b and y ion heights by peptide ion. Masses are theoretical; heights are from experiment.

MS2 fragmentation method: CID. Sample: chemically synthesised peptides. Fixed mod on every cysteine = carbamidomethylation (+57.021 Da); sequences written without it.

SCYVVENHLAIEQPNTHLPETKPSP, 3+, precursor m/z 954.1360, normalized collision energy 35
(300.155 96) [y3] (378.200 19) [y7^2]
(411.133 118) [b3] (428.250 76) [y4]
(495.211 7) [b8^2] (503.272 56) [y9^2]
(510.202 147) [b4] (529.298 195) [y5]
(551.753 15) [b9^2] (609.270 123) [b5]
(610.817 18) [y11^2] (658.341 72) [y6]
(659.344 307) [y12^2] (708.335 30) [b12^2]
(723.373 52) [y13^2] (738.313 59) [b6]
(755.393 999) [y7] (772.364 80) [b13^2]
(787.894 96) [y14^2] (868.477 251) [y8]
(877.912 55) [b15^2] (879.955 252) [y16^2]
(928.436 108) [b16^2] (936.497 560) [y17^2]
(989.415 174) [b8] (996.965 210) [b17^2]
(1005.026 174) [y18^2] (1005.536 260) [y9]
(1102.499 363) [b9] (1106.584 65) [y10]
(1173.536 305) [b10] (1217.079 333) [b21^2]
(1220.627 51) [y11] (1286.620 372) [b11]
(1307.169 523) [y23^2] (1317.680 282) [y12]
(1373.169 29) [b24^2] (1415.662 441) [b12]
(1543.721 411) [b13] (1574.781 29) [y14]
(1855.864 30) [b16] (1992.923 24) [b17]

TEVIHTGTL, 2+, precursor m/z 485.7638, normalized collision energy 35
(231.098 547) [b2] (233.150 20) [y2]
(290.171 6) [y3] (290.658 1) [b5^2]
(321.184 2) [y6^2] (330.166 169) [b3]
(341.182 2) [b6^2] (369.693 3) [b7^2]
(370.719 29) [y7^2] (391.219 62) [y4]
(420.217 165) [b8^2] (435.240 9) [y8^2]
(443.250 50) [b4] (528.278 137) [y5]
(580.309 101) [b5] (641.362 318) [y6]
(681.357 21) [b6] (738.378 43) [b7]
(740.430 999) [y7] (839.426 121) [b8]
(869.473 12) [y8]

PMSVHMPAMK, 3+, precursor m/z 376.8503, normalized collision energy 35
(147.113 77) [y1] (175.099 27) [y3^2]
(223.625 149) [y4^2] (229.101 69) [b2]
(276.634 781) [b5^2] (278.153 52) [y2]
(289.145 119) [y5^2] (316.133 32) [b3]
(342.154 436) [b6^2] (349.190 78) [y3]
(357.675 239) [y6^2] (390.680 6) [b7^2]
(407.209 24) [y7^2] (415.201 71) [b4]
(426.199 225) [b8^2] (446.243 999) [y4]
(450.725 457) [y8^2] (491.719 101) [b9^2]
(516.245 313) [y9^2] (552.260 501) [b5]
(577.284 226) [y5] (683.300 65) [b6]
(714.343 31) [y6] (780.353 1) [b7]
(851.390 46) [b8] (900.443 2) [y8]

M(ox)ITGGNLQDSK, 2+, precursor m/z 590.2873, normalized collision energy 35
(234.145 101) [y2] (261.127 285) [b2]
(349.172 102) [y3] (362.174 139) [b3]
(381.193 1) [y7^2] (409.704 1) [y8^2]
(419.196 24) [b4] (460.228 52) [y9^2]
(476.217 17) [b5] (477.230 138) [y4]
(516.770 4) [y10^2] (703.344 50) [b7]
(704.357 42) [y6] (761.379 103) [y7]
(818.400 390) [y8] (831.403 55) [b8]
(919.448 999) [y9] (946.430 101) [b9]
(1032.532 22) [y10] (1033.462 29) [b10]

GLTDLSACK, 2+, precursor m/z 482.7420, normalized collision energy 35
(147.113 35) [y1] (171.113 196) [b2]
(233.110 6) [y4^2] (272.160 159) [b3]
(307.143 110) [y2] (347.165 1) [y6^2]
(378.181 262) [y3] (387.187 119) [b4]
(454.231 75) [y8^2] (465.213 960) [y4]
(500.271 407) [b5] (578.297 245) [y5]
(587.304 192) [b6] (658.341 50) [b7]
(693.324 369) [y6] (794.371 999) [y7]
(818.371 153) [b8]

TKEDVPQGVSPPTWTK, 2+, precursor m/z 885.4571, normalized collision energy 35
(248.160 1) [y2] (359.193 28) [b3]
(428.214 5) [b8^2] (434.240 23) [y3]
(458.250 14) [y8^2] (474.219 57) [b4]
(521.264 4) [b10^2] (535.287 5) [y4]
(550.790 1) [y10^2] (573.288 333) [b5]
(599.317 26) [y11^2] (618.317 1) [b12^2]
(632.340 16) [y5] (648.851 13) [y12^2]
(670.341 22) [b6] (706.364 2) [y13^2]
(729.393 241) [y6] (761.880 8) [b14^2]
(770.886 13) [y14^2] (798.399 64) [b7]
(812.404 29) [b15^2] (816.425 285) [y7]
(855.421 38) [b8] (915.493 21) [y8]
(954.489 206) [b9] (972.515 86) [y9]
(1041.521 163) [b10] (1100.573 15) [y10]
(1138.574 9) [b11] (1197.626 999) [y11]
(1235.627 3) [b12] (1296.695 99) [y12]
(1336.674 15) [b13] (1411.722 43) [y13]
(1522.754 33) [b14] (1540.764 56) [y14]
(1623.801 7) [b15]

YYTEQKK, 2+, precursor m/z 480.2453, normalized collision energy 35
(147.113 16) [y1] (275.208 18) [y2]
(317.182 23) [y5^2] (327.134 156) [b2]
(398.714 102) [y6^2] (403.266 72) [y3]
(407.193 6) [b6^2] (428.182 40) [b3]
(532.309 76) [y4] (557.224 16) [b4]
(633.357 999) [y5] (685.283 24) [b5]
(796.420 130) [y6] (813.378 32) [b6]

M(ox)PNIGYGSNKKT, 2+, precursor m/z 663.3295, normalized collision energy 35
(245.095 109) [b2] (248.160 115) [y2]
(317.680 4) [y6^2] (359.138 84) [b3]
(376.255 33) [y3] (399.211 3) [y7^2]
(427.722 33) [y8^2] (472.222 264) [b4]
(484.264 27) [y9^2] (490.298 28) [y4]
(529.244 69) [b5] (541.285 558) [y10^2]
(577.330 92) [y5] (589.812 82) [y11^2]
(603.800 999) [b11^2] (634.352 169) [y6]
(692.307 87) [b6] (749.329 30) [b7]
(797.415 99) [y7] (836.361 67) [b8]
(854.437 698) [y8] (950.404 61) [b9]
(967.521 233) [y9] (1078.499 162) [b10]
(1081.564 90) [y10] (1178.616 35) [y11]

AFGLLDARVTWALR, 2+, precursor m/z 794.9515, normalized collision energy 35
(276.134 83) [b3] (288.203 23) [y2]
(359.240 45) [y3] (389.218 35) [b4]
(451.272 20) [y7^2] (472.272 7) [b9^2]
(486.791 999) [y8^2] (502.302 21) [b5]
(544.304 52) [y9^2] (545.319 113) [y4]
(600.846 27) [y10^2] (615.835 16) [b11^2]
(617.329 29) [b6] (646.367 148) [y5]
(651.354 62) [b12^2] (657.388 56) [y11^2]
(685.899 141) [y12^2] (688.366 12) [b7]
(707.896 6) [b13^2] (745.436 216) [y6]
(759.433 51) [y13^2] (844.468 68) [b8]
(901.537 14) [y7] (943.536 32) [b9]
(972.574 76) [y8] (1044.584 57) [b10]
(1087.601 28) [y9] (1200.685 9) [y10]
(1230.663 54) [b11] (1301.700 99) [b12]
(1313.769 3) [y11] (1370.790 6) [y12]
(1414.784 208) [b13]

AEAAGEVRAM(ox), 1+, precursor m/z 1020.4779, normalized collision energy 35
(393.191 5) [y3] (400.183 6) [b5]
(492.260 386) [y4] (529.225 15) [b6]
(621.302 19) [y5] (628.294 47) [b7]
(678.324 18) [y6] (749.361 61) [y7]
(784.395 330) [b8] (820.398 999) [y8]
(855.432 425) [b9]

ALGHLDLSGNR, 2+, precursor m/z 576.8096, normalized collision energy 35
(175.119 8) [y1] (185.128 124) [b2]
(242.150 11) [b3] (289.162 8) [y2]
(304.164 6) [b6^2] (331.167 3) [y6^2]
(346.183 109) [y3] (360.706 10) [b7^2]
(379.209 246) [b4] (404.222 1) [b8^2]
(433.215 201) [y4] (456.238 521) [y8^2]
(484.749 999) [y9^2] (489.754 16) [b10^2]
(492.293 325) [b5] (541.291 197) [y10^2]
(546.299 326) [y5] (607.320 184) [b6]
(661.326 722) [y6] (720.404 128) [b7]
(774.410 769) [y7] (807.436 71) [b8]
(864.457 9) [b9] (911.469 42) [y8]
(968.491 463) [y9] (978.500 31) [b10]
(1081.575 1) [y10]

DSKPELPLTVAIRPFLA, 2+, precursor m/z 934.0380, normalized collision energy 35
(331.161 9) [b3] (350.207 2) [y3]
(428.214 7) [b4] (447.260 30) [y4]
(491.266 1) [b9^2] (494.303 3) [y9^2]
(557.257 17) [b5] (576.319 1) [b11^2]
(599.371 12) [y11^2] (603.361 123) [y5]
(655.913 18) [y12^2] (670.341 132) [b6]
(710.912 20) [b13^2] (716.445 77) [y6]
(720.435 2) [y13^2] (767.393 5) [b7]
(768.961 182) [y14^2] (787.482 220) [y7]
(832.972 222) [b15^2] (833.009 222) [y15^2]
(876.525 643) [y16^2] (880.477 44) [b8]
(886.551 81) [y8] (889.514 102) [b16^2]
(981.525 17) [b9] (987.599 83) [y9]
(1080.594 58) [b10] (1100.683 29) [y10]
(1151.631 23) [b11] (1197.735 999) [y11]
(1264.715 41) [b12] (1310.819 102) [y12]
(1420.816 39) [b13] (1439.862 25) [y13]
(1536.915 490) [y14] (1664.937 1) [b15]
(1665.010 1) [y15]

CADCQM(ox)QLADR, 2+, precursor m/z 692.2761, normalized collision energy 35
(232.075 163) [b2] (290.146 426) [y2]
(347.102 354) [b3] (361.183 999) [y3]
(375.184 38) [y6^2] (439.213 21) [y7^2]
(474.267 645) [y4] (507.133 167) [b4]
(519.229 238) [y8^2] (576.742 547) [y9^2]
(602.326 699) [y5] (612.261 93) [y10^2]
(635.191 233) [b5] (749.361 946) [y6]
(782.227 177) [b6] (877.420 488) [y7]
(910.285 320) [b7] (1023.369 473) [b8]
(1037.450 596) [y8] (1094.406 375) [b9]
(1152.477 910) [y9] (1209.433 323) [b10]
(1223.514 23) [y10]

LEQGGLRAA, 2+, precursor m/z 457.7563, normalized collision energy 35
(161.092 39) [y2] (243.134 537) [b2]
(244.153 55) [y5^2] (317.193 184) [y3]
(336.693 635) [y7^2] (371.193 264) [b3]
(377.714 54) [b7^2] (401.214 66) [y8^2]
(413.233 260) [b8^2] (428.214 74) [b4]
(430.277 71) [y4] (485.235 25) [b5]
(487.299 147) [y5] (544.320 636) [y6]
(598.320 57) [b6] (672.379 999) [y7]
(754.421 87) [b7] (801.421 33) [y8]
(825.458 3) [b8]